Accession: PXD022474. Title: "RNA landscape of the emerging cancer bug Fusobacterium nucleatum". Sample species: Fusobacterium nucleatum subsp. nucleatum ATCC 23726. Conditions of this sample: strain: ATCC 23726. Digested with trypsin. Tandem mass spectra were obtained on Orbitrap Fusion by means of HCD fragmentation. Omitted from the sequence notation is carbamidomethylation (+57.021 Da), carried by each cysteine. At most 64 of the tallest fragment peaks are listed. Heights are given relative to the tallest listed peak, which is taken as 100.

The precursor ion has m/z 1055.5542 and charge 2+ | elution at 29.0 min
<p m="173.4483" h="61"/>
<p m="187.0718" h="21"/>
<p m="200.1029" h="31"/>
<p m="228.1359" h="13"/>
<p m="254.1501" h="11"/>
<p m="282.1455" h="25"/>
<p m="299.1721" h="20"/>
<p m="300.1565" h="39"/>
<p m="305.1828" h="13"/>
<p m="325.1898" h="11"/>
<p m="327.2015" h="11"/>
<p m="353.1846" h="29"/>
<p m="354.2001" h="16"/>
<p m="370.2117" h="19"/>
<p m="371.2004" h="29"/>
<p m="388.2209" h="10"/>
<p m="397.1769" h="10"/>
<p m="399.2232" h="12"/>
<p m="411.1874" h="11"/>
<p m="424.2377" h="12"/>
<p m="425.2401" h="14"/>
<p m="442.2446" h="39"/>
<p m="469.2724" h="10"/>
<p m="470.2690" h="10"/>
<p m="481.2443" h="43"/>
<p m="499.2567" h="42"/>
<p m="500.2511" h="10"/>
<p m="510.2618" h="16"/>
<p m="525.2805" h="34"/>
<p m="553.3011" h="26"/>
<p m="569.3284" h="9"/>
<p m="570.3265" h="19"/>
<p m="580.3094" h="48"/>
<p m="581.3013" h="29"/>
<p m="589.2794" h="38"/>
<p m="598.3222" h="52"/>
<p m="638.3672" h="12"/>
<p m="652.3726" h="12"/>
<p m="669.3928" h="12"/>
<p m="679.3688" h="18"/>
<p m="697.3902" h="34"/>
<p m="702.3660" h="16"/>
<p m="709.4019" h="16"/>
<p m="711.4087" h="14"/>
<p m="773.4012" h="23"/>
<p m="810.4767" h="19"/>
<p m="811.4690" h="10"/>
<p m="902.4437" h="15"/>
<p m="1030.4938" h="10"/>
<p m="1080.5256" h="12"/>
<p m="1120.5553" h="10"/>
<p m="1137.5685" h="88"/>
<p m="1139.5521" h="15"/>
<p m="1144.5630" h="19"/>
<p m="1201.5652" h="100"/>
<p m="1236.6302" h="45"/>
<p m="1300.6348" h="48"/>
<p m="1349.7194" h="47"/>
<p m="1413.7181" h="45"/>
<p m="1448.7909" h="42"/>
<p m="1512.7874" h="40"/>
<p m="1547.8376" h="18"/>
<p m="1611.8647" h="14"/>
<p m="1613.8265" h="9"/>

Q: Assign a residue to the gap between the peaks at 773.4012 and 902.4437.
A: The separation is 129.0425, consistent with glutamate (E) at residue mass 129.0426.

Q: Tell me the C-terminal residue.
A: Lysine [K].

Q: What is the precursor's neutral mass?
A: Neutral mass: 2109.094 Da; formula: (m/z − 1.00728) × 2.

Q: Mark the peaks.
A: 305.18 -> y3 +SAK; 442.24 -> y4 +H; 589.28 -> y5 +M(+15.99); 702.37 -> y6 +I; 773.40 -> y7 +A; 902.44 -> y8 +E; 1030.49 -> y9 +Q; 1201.57 -> y11 +GN; 1300.63 -> y12 +V; 1413.72 -> y13 +L; 1512.79 -> y14 +V; 1611.86 -> y15 +V; 187.07 -> b2 +EG; 300.16 -> b3 +L; 499.26 -> b5 +AQ; 598.32 -> b6 +V; 697.39 -> b7 +V; 810.48 -> b8 +L; 424.24 -> y4-H2O; 525.28 -> y5-CH4SO; 638.37 -> y6-CH4SO; 709.40 -> y7-CH4SO; 1137.57 -> y11-CH4SO; 1236.63 -> y12-CH4SO; 1349.72 -> y13-CH4SO; 1448.79 -> y14-CH4SO; 282.15 -> b3-H2O; 353.18 -> b4-H2O; 481.24 -> b5-H2O; 580.31 -> b6-H2O; 581.30 -> b6-NH3; 570.33 -> a6; 669.39 -> a7; 200.10 -> internal AQ; 228.14 -> internal QV; 299.17 -> internal AQV; 327.20 -> internal QVV; 370.21 -> internal GLAQ

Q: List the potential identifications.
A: EGLAQVVLVGNQEAIM(+15.99)HSAK
Confidence in the match: almost certain
Close rivals: n/a